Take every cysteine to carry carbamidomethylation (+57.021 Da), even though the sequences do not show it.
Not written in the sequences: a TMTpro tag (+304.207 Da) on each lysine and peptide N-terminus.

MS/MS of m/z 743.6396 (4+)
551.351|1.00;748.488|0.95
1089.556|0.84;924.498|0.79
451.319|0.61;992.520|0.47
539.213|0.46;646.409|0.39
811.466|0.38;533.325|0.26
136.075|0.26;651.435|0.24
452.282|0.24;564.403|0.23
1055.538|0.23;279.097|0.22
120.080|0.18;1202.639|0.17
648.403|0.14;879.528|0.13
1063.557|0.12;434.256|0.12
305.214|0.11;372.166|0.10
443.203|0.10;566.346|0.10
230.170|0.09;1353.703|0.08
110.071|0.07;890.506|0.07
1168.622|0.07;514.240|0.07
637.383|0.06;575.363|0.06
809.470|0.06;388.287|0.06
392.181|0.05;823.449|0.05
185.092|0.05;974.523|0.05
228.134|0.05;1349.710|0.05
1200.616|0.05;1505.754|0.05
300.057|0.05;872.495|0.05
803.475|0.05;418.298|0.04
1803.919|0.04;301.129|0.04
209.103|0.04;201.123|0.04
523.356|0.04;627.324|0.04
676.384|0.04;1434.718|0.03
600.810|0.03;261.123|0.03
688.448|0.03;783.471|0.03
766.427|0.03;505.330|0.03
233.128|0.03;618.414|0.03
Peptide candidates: {"EVIYDMLNALAAYHAPEEADK": "99%"}
Modified residues: only the fixed ones | Molecular formula: C121[13C]14H209N27[15N]4O41S | Precursor error: -0.0 ppm | Backbone bonds with an ion: 17 of 20 | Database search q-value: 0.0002 | Precursor neutral mass: 2970.529 Da | Stretches of unproven order: N8-A9, A12-Y13, P16-E17
Assignments: 110.07 is imm H; 136.08 is imm Y; 305.21 is tag ion; 372.17 is internal-AYH; 392.18 is internal-IYD; 434.26 is b1; 443.20 is internal-AAYH; 451.32 is y1; 505.33 is a2; 533.33 is b2; 566.35 is y2; 600.81 is y8²⁺; 618.41 is a3; 637.38 is y3; 646.41 is b3; 766.43 is y4; 809.47 is b4; 924.50 is b5; 992.52 is y6; 1055.54 is b6; 1063.56 is y7; 1168.62 is b7; 1200.62 is y8; 1353.70 is b9; 1434.72 is y10; 1505.75 is y11; 1803.92 is y14
Likely also present: FVPYYDLFMPSLK, 3+, precursor 743.42. Ions: 551.35 is b2; 564.40 is y2; 648.40 is b3; 651.44 is y3; 748.49 is y4; 811.47 is b4; 879.53 is y5; 974.52 is b5; 1089.56 is b6; 1202.64 is b7; 1349.71 is b8

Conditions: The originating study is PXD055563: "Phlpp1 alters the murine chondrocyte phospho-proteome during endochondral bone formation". The sample derives from Mus musculus. Sample details: material: chondrocytes; extract: total protein (unenriched); fraction: 03. Digestion of the proteins employed trypsin. Measurements were performed with Orbitrap Fusion Lumos as the instrument.